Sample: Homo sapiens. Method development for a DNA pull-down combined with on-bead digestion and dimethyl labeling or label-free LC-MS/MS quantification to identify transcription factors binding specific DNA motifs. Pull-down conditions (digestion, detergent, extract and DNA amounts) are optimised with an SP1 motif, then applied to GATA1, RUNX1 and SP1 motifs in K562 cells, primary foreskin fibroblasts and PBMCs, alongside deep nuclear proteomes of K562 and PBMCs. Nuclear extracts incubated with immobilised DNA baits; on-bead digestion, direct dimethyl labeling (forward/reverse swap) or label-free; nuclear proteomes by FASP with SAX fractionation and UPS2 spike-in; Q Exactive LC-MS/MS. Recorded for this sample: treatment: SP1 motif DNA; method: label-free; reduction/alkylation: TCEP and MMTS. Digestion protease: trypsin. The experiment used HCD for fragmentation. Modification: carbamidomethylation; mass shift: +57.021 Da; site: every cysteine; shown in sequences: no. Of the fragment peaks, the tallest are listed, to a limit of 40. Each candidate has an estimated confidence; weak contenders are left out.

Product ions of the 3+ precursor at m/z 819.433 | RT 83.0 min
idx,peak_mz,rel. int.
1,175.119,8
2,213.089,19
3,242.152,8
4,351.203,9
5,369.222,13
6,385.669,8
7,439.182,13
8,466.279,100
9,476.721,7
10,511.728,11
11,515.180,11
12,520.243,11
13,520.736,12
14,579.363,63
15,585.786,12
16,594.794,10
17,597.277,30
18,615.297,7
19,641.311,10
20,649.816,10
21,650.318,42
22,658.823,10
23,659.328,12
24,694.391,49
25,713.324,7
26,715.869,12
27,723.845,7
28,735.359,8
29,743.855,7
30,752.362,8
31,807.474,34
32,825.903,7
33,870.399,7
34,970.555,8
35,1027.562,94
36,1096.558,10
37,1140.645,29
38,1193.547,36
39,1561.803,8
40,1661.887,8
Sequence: QHEAQHGVTSLQLGYIDLPPPR
Probability correct: 90%
Formula: C109H170N32O33
Calculated monoisotopic mass: 2455.2608 Da
Share of listed intensity explained: 61%
Bonds covered: 9 of 21
Protein match: POZ-, AT hook-, and zinc finger-containing protein 1 (PATZ1, Q9HBE1)
Organism: Homo sapiens
Precursor neutral mass: 2455.277 Da
Fragment matches: {"y1": 175.119, "int. LQ": 242.152, "y3": 369.222, "b7-H2O^2": 385.669, "y4": 466.279, "y5": 579.363, "b11-H2O^2": 585.786, "b11^2": 594.794, "b12-H2O^2": 649.816, "b12^2": 658.823, "b12^2 M+1": 659.328, "y6": 694.391, "b14-NH3^2": 735.359, "y7": 807.474, "y9": 1027.562, "y10": 1140.645}